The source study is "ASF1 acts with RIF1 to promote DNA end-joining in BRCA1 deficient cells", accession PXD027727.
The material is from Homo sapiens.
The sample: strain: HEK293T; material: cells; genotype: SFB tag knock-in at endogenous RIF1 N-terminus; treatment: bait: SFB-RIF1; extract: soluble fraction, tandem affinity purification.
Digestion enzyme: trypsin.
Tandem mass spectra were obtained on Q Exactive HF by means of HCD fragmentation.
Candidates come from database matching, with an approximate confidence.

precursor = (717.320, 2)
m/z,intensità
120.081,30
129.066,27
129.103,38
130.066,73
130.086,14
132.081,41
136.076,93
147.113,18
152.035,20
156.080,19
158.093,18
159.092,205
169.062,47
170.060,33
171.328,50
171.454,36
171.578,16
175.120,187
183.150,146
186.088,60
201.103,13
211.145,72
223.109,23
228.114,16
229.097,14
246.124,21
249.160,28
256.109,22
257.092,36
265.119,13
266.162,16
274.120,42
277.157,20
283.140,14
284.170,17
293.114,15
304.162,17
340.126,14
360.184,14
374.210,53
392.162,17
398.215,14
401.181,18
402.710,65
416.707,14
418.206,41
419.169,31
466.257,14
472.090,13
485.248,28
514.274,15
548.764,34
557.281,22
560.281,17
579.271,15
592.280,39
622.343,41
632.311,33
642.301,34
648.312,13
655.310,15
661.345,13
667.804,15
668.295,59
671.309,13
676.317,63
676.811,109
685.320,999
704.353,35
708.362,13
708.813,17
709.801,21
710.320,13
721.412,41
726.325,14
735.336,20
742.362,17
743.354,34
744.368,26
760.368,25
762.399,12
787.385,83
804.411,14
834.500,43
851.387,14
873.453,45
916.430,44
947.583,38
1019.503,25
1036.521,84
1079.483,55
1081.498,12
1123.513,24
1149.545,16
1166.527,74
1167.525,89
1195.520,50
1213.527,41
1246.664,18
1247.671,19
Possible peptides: {"WSYEM(ox)FRNER": "90%"}
PTMs: oxidation on M5
Formula: C63H88N18O19S
Theoretical neutral mass: 1432.6194 Da
Explained intensity: 41%
Backbone bonds with an ion: 4 of 9
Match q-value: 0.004
Residues whose order the peaks leave open: W1-S2, Y3-R7
Fragment assignments: 120.081 F immonium, 136.076 Y immonium, 158.093 y1-NH3, 159.092 W immonium, 175.120 y1, 246.124 a2, 256.109 b2-H2O, 274.120 b2, 304.162 y2, 401.181 y3-NH3, 418.206 y3, 419.169 b3-H2O, 557.281 y4-NH3, 685.320 precursor-CH4SO 2+, 704.353 y5-NH3, 708.813 precursor-NH3 2+, 804.411 y6-CH4SO, 851.387 y6-NH3, 1195.520 b9-CH4SO